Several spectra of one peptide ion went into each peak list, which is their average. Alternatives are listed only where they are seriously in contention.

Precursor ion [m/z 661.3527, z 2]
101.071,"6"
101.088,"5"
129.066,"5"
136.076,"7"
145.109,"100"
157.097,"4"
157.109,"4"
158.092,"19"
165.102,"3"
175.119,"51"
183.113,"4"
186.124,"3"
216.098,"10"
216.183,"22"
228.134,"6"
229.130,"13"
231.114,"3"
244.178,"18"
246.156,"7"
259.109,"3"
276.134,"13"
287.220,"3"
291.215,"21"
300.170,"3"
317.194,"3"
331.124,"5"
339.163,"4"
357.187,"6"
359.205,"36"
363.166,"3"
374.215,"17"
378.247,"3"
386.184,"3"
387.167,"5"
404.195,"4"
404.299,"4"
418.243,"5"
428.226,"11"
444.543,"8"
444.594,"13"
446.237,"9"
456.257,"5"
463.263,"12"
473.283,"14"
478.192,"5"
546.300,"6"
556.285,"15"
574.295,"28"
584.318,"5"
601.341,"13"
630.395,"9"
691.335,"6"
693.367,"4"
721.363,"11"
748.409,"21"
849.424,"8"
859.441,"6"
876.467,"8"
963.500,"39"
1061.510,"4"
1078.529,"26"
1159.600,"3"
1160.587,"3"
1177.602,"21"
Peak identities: 175.119 is y1 +R | 246.156 is y2 +A | 317.194 is y3 +A | 374.215 is y4 +G | 473.283 is y5 +V | 601.341 is y6 +Q | 748.409 is y7 +F | 876.467 is y8 +Q | 963.500 is y9 +S | 1078.529 is y10 +D | 244.178 is b1 +[iTRAQ4plex]-V | 359.205 is b2 +D | 446.237 is b3 +S | 574.295 is b4 +Q | 721.363 is b5 +F | 849.424 is b6 +Q | 157.109 is y1-H2O | 158.092 is y1-NH3 | 229.130 is y2-NH3 | 300.170 is y3-NH3 | 357.187 is y4-NH3 | 456.257 is y5-NH3 | 584.318 is y6-NH3 | 859.441 is y8-NH3 | 1061.510 is y10-NH3 | 428.226 is b3-H2O | 556.285 is b4-H2O | 216.183 is a1 | 418.243 is a3 | 546.300 is a4 | 693.367 is a5 | 129.066 is int(GA) | 157.097 is int(VG) | 216.098 is int(SQ) | 228.134 is int(QV) | 276.134 is int(QF) | 331.124 is int(DSQ) | 363.166 is int(SQF) | 404.195 is int(QFQ) | 478.192 is int(DSQF) | 101.071 is immonium Q | 145.109 is cleaved tag
Candidate: [iTRAQ4plex]-VDSQFQVGAAR (99%)
Monoisotopic mass: 1320.6908 Da

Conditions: The origin of the sample is Arabidopsis thaliana. Fragmentation by HCD.